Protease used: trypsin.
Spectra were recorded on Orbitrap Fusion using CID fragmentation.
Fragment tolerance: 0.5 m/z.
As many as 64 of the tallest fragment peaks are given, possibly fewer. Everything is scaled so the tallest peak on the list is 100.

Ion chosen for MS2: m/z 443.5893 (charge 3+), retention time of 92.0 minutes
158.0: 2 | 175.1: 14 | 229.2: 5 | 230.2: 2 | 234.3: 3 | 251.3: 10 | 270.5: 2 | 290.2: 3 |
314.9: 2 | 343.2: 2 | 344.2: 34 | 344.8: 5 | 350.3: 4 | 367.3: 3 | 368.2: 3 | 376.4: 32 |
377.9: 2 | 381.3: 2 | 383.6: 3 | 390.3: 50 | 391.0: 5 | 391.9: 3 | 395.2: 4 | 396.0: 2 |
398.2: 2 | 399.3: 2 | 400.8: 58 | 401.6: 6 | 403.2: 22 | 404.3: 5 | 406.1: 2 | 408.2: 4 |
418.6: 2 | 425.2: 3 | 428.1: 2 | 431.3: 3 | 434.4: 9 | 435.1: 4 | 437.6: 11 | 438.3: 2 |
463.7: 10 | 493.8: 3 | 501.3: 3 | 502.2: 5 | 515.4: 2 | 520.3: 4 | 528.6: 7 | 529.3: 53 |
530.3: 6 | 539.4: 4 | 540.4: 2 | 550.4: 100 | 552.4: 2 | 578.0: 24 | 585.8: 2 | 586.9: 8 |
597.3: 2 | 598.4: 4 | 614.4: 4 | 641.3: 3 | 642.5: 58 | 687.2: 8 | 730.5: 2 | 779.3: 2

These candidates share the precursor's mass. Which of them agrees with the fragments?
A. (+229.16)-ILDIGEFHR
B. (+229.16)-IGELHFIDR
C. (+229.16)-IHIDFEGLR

Option B.

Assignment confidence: 99%
Annotation: 175.1 [y1], 290.2 [y2], 343.2 [b1], 344.2 [y5++], 390.3 [b5++], 400.8 [y6++], 403.2 [y3], 404.3 [y3 iso1], 437.6 [parent-H2O+++], 463.7 [b6++], 493.8 [y8++], 501.3 [a3], 520.3 [b7++], 529.3 [b3], 530.3 [b3 iso1], 550.4 [y4], 578.0 [b8++], 642.5 [b4], 687.2 [y5]